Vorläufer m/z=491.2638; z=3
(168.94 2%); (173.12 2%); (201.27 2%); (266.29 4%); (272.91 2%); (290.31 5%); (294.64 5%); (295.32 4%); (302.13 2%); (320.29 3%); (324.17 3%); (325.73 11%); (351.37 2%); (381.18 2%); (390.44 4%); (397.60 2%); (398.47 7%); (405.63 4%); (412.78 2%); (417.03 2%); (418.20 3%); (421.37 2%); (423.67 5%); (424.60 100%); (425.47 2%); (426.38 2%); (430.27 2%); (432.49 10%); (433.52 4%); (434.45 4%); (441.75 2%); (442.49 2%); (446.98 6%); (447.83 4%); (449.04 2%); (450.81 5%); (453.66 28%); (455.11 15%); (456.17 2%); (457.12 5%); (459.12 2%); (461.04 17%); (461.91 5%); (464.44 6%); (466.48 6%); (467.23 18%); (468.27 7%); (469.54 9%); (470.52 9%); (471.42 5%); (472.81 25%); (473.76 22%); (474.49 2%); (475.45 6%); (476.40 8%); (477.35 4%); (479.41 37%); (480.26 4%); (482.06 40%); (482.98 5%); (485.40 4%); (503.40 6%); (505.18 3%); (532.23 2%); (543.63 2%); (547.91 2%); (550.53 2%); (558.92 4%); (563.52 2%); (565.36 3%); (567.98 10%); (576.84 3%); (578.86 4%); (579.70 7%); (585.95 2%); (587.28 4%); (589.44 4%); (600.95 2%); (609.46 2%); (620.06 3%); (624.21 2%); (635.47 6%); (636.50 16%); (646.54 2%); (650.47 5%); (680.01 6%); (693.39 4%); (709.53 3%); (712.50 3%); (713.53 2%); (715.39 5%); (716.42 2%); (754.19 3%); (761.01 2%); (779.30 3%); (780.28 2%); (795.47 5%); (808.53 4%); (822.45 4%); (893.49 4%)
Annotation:
- y2 +NR[+6.0201], 295.32
- y3 +H, 432.49
- y5 +AF, 650.47
- y5++, 325.73
- y9++, 567.98
- y10++ +H, 636.50
- y10+++, 424.60
- b2 +LS, 201.27
- b4 +HE, 467.23
- b4 isotope, 468.27
Leading candidate: LSHELLEAFHNR[+6.0201] [very high, 99%]
Modifications: a heavy SILAC label on R12; Chemical formula: C59[13C]6H100N20O19; Matched intensity: 28%; Bond coverage: 6 of 11; Species: Mus musculus; Neutral mass: 1470.770 Da

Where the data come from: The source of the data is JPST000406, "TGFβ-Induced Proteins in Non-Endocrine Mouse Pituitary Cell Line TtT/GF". The sample is from Mus musculus. Experimental condition: strain: TtT/GF; material: cultured cells; silac mix: vehicle (light) and TGFβ (heavy); fraction: fraction 13. The proteins were cleaved with trypsin. The peptides were measured on LTQ Orbitrap. The fragment scans are low resolution (about ±0.5 m/z).